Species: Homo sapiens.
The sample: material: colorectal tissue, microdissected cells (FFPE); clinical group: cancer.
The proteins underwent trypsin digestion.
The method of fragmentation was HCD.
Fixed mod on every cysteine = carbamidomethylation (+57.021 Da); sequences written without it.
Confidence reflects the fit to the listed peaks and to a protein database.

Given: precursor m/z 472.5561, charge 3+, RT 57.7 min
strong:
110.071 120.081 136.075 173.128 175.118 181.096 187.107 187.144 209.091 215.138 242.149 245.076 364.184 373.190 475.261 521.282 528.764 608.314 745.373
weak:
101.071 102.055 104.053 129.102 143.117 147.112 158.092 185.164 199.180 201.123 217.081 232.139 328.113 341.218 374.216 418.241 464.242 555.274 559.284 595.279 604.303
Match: EPDETVHSFAQR (0.99)
Modified residues: none
Molecular formula: C60H90N18O22
Matched intensity: 56%
Cleavages seen: 6 of 11
Source protein: Protoporphyrinogen oxidase (PPOX, P50336)
Protein's organism: Homo sapiens
Observed mass: 1414.646 Da
Stretches of unproven order: E1-P2, D3-V6, A10-Q11
Interpreted peaks: imm(Q) 101.071, a1 102.055, imm(H) 110.071, imm(F) 120.081, y1-NH3 158.092, internal-TV-CO 173.128, y1 175.118, internal-TV 201.123, b2-H2O 209.091, internal-DE-CO 217.081, internal-DE 245.076, y6-H2O^2 364.184, y6^2 373.190, y3 374.216, y8-H2O^2 464.242, y4 521.282, y9-H2O^2 528.764, y10^2 595.279, y5 608.314, y6 745.373